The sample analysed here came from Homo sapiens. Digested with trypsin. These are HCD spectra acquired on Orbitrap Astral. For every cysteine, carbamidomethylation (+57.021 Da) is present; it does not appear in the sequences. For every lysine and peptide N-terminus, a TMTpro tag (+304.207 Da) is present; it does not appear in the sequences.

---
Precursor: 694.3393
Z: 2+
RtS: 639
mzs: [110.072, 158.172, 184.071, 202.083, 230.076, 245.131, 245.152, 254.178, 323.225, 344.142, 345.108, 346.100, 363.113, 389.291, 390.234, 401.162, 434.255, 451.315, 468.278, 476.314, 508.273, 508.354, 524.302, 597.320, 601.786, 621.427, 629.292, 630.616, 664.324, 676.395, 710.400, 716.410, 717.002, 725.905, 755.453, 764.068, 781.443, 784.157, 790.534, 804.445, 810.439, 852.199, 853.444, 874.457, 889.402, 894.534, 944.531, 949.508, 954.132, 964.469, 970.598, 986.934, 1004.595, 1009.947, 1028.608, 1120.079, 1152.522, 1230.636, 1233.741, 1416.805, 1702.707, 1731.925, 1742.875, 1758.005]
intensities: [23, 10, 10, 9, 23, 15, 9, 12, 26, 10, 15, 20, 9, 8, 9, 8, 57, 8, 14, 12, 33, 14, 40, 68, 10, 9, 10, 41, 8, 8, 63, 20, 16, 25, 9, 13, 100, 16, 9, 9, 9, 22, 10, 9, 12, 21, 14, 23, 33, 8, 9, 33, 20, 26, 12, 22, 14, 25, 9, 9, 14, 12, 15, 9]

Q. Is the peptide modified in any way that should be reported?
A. No.

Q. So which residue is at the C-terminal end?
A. D, that is, aspartate.

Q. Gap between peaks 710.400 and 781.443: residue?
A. The peaks are 71.043 apart, matching alanine (A) with residue mass 71.037.

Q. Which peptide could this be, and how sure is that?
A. EYLAIMNDD
Posterior probability: 0.98
Other possibilities: none close

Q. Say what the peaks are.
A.
ion	m/z
y3-H2O	345.11
y3	363.11
b1	434.26
b2	597.32
b3	710.40
b4	781.44
b5	894.53

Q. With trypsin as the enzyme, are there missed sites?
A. There are none.